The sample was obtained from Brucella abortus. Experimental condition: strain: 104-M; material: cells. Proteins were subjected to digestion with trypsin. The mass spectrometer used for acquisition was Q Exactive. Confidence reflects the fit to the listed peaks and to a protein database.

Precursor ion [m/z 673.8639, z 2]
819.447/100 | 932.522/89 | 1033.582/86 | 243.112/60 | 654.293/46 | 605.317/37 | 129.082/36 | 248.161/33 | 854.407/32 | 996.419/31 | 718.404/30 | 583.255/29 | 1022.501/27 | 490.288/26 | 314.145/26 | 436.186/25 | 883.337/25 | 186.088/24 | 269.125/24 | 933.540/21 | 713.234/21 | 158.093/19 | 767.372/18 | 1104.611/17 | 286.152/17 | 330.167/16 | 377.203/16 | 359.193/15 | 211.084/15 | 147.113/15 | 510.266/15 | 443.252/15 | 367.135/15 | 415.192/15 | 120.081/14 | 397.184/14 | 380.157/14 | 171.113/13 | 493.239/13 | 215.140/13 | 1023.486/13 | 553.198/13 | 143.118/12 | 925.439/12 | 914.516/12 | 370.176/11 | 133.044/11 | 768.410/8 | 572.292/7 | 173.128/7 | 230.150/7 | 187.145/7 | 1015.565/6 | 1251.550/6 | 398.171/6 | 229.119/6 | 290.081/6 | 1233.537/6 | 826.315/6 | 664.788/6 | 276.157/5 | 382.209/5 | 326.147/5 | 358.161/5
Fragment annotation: 147.113 (y1), 248.161 (y2), 377.203 (y3), 490.288 (y4), 605.317 (y5), 718.404 (y6), 819.447 (y7), 932.522 (y8), 1033.582 (y9), 1104.611 (y10), 243.112 (b3), 314.145 (b4), 415.192 (b5), 230.150 (y2-H2O), 359.193 (y3-H2O), 914.516 (y8-H2O), 1015.565 (y9-H2O), 397.184 (b5-H2O), 398.171 (b5-NH3), 510.266 (b6-H2O), 286.152 (a4), 158.093 (int AN-CO), 186.088 (int AN), 187.145 (int TL-CO), 215.140 (int TL), 229.119 (int ID), 330.167 (int TID), 358.161 (int DLE), 443.252 (int LTID)
Assignment: GANATLTIDLETK (confidence 0.99)
Modifications: none
Formula: C57H99N15O22
Calculated monoisotopic mass: 1345.7089 Da
Precursor mass error: +3.2 ppm
Explained intensity: 57%
Bonds covered: 10 of 12
Source protein: 3-isopropylmalate dehydratase small subunit (leuD, Q579A4)
Protein positions: 136-148
Precursor neutral mass: 1345.713 Da
Residues whose order the peaks leave open: G1-N3
Probably mixed in: LGIC[Carbamidomethyl]GEHGGDPASIAFC[Carbamidomethyl]EK (3+), giving 171.113 (b2), 276.157 (y2), 436.186 (y3), 583.255 (y4), 654.293 (y5), 767.372 (y6), 854.407 (y7), 996.419 (b10), 1022.501 (y9), 1251.550 (b13)